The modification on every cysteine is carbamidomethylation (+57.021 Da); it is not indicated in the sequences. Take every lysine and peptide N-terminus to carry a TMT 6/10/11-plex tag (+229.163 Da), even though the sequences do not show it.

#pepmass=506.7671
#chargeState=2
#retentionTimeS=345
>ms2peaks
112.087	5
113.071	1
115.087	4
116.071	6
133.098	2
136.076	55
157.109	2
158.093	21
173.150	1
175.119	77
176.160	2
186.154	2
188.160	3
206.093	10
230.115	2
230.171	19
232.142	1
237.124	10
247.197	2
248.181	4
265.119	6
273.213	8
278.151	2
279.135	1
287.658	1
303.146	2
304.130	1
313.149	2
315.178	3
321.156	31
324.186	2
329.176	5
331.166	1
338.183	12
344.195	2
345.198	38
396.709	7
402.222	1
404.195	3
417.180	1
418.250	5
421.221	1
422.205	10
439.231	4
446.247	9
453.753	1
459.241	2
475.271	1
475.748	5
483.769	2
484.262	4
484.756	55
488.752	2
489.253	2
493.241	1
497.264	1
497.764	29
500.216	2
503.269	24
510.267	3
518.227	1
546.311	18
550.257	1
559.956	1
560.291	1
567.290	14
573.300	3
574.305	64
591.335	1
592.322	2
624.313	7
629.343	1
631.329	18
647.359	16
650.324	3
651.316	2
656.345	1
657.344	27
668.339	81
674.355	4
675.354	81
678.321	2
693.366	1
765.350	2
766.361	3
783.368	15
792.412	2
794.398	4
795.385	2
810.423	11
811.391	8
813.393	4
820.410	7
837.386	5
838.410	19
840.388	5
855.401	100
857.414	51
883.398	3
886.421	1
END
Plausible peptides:
#1 DTGATYR (0.99)
Calculated monoisotopic mass: 1011.5188 Da
Mass error: +0.8 ppm
Intensity explained: 64%
Bond coverage: 6 of 6
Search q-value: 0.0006
Protein match: Uncharacterized protein (CHLRE_07g321400v5, A0A2K3DJ22)
Taxon: Chlamydomonas reinhardtii
Neutral mass: 1011.520 Da
Assignments:
112.087 immonium R-NH3
136.076 immonium Y
157.109 y1-H2O
158.093 y1-NH3
175.119 y1
230.115 TGA internal
230.171 whole tag
237.124 TY-CO internal
265.119 TY internal
321.156 y2-NH3
338.183 y2
345.198 b1
418.250 a2
421.221 y3-H2O
422.205 y3-NH3
439.231 y3
446.247 b2
475.271 a3
493.241 y4-NH3
497.764 precursor-H2O++
503.269 b3
510.267 y4
546.311 a4
567.290 y5
574.305 b4
647.359 a5
650.324 y6-H2O
651.316 y6-NH3
657.344 b5-H2O
668.339 y6
675.354 b5
810.423 a6
820.410 b6-H2O
838.410 b6

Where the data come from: This one is from Chlamydomonas reinhardtii. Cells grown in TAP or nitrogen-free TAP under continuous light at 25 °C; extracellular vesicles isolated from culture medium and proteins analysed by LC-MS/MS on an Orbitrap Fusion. Sample conditions: material: extracellular vesicles from culture medium. Proteolysis: trypsin. For these measurements the instrument was Orbitrap Fusion and fragmentation was done by HCD.